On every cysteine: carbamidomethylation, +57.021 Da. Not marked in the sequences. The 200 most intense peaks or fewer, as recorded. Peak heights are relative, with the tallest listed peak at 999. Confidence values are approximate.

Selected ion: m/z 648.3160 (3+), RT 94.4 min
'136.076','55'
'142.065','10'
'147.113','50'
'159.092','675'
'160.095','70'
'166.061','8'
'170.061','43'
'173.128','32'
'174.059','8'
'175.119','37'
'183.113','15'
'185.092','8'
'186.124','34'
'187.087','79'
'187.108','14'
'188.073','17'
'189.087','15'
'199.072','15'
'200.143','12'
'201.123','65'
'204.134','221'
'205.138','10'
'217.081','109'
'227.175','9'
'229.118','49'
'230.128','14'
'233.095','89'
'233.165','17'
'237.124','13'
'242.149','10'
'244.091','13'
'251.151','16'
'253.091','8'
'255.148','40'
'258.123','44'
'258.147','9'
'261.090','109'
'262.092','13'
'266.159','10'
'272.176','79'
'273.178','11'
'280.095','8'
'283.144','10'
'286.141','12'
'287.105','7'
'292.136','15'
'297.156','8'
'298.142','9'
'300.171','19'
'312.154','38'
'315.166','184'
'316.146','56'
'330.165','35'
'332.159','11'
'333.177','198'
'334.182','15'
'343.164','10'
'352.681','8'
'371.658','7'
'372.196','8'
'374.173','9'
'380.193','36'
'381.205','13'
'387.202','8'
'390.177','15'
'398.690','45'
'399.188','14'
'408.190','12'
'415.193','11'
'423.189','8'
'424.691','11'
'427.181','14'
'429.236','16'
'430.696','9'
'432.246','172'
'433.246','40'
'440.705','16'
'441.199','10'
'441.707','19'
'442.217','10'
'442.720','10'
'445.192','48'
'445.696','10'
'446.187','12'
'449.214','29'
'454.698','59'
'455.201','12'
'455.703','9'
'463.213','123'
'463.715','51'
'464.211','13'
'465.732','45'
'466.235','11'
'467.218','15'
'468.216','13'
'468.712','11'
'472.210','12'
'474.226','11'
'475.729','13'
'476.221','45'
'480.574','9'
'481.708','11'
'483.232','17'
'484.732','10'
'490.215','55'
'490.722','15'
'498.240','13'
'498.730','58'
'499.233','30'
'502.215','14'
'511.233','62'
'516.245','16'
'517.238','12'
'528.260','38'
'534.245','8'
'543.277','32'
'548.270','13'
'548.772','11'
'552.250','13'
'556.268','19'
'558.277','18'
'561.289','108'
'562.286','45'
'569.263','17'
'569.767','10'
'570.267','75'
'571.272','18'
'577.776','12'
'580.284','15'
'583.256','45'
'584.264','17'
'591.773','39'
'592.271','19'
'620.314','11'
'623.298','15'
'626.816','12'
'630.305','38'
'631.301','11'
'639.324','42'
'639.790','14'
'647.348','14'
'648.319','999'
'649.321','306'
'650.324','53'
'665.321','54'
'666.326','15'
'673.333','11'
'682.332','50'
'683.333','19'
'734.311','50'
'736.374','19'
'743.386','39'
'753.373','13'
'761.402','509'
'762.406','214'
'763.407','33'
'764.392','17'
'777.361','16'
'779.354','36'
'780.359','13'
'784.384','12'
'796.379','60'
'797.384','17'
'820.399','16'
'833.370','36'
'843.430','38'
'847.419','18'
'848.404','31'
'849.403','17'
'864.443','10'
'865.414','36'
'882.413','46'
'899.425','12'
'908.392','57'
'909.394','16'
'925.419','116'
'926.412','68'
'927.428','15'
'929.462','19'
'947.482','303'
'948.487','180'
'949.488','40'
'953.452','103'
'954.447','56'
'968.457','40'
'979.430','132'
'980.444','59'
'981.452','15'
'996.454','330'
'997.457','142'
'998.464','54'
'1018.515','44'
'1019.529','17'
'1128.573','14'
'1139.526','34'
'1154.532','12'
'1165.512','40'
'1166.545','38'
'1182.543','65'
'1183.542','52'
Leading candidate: MEIHK(carb)NEAWLSEVEGK, probability 55% / (carb)-MEIHKNEAWLSEVEGK, probability 40%
Protein: Formin-binding protein 1-like (FNBP1L, Q5T0N5)
Residues: 463-478
Protein's organism: Homo sapiens
Assignments, taking the likeliest candidate: 147.113 -> y1; 159.092 -> immonium W; 160.095 -> immonium W M+1; 173.128 -> LS-CO internal; 183.113 -> LS-H2O internal; 186.124 -> y2-H2O; 187.108 -> y2-NH3; 189.087 -> SE-CO internal; 199.072 -> SE-H2O internal; 201.123 -> LS internal; 204.134 -> y2; 205.138 -> y2 M+1; 217.081 -> SE internal; 229.118 -> EV internal; 230.128 -> AW-CO internal; 233.095 -> a2; 244.091 -> NE internal; 251.151 -> IH internal; 258.123 -> AW internal; 261.090 -> b2; 262.092 -> b2 M+1; 272.176 -> WL-CO internal; 273.178 -> WL-CO internal M+1; 286.141 -> VEG internal; 300.171 -> WL internal; 312.154 -> LSE-H2O internal; 315.166 -> y3-H2O; 316.146 -> y3-NH3; 330.165 -> LSE internal; 333.177 -> y3; 334.182 -> y3 M+1; 372.196 -> y7-H2O++; 374.173 -> b3; 380.193 -> EIH internal; 381.205 -> y7++; 387.202 -> WLS internal; 390.177 -> b6-NH3++; 398.690 -> b6++; 399.188 -> b6++ M+1; 415.193 -> K(carb)NE internal; 429.236 -> LSEV internal; 432.246 -> y4; 433.246 -> y4 M+1; 445.192 -> SEVE internal; 454.698 -> b7-NH3++; 455.201 -> b7-NH3++ M+1; 455.703 -> b7-NH3++ M+2; 463.213 -> b7++; 463.715 -> b7++ M+1; 465.732 -> y8-NH3++; 466.235 -> y8-NH3++ M+1; 490.215 -> b8-NH3++; 490.722 -> b8-NH3++ M+1; 498.730 -> b8++; 499.233 -> b8++ M+1; 511.233 -> b4; 516.245 -> WLSE internal; 543.277 -> y5-H2O; 552.250 -> HK(carb)NE internal; 561.289 -> y5; 583.256 -> b9-NH3++; 591.773 -> b9++; 592.271 -> b9++ M+1; 630.305 -> y6-H2O; 648.319 -> p+++; 682.332 -> b5; 683.333 -> b5 M+1; 743.386 -> y7-H2O; 761.402 -> y7; 762.406 -> y7 M+1; 763.407 -> y7 M+2; 779.354 -> b6-NH3; 780.359 -> b6-NH3 M+1; 796.379 -> b6; 797.384 -> b6 M+1; 908.392 -> b7-NH3; 909.394 -> b7-NH3 M+1; 925.419 -> b7; 929.462 -> y8-H2O; 947.482 -> y8; 948.487 -> y8 M+1; 949.488 -> y8 M+2; 968.457 -> a8; 979.430 -> b8-NH3; 996.454 -> b8; 997.457 -> b8 M+1; 998.464 -> b8 M+2; 1018.515 -> y9; 1154.532 -> a9; 1165.512 -> b9-NH3; 1182.543 -> b9; 1183.542 -> b9 M+1

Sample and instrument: Source organism: Homo sapiens. Recorded for this sample: strain: LoVo. The digest was prepared with trypsin. Fragmented by HCD.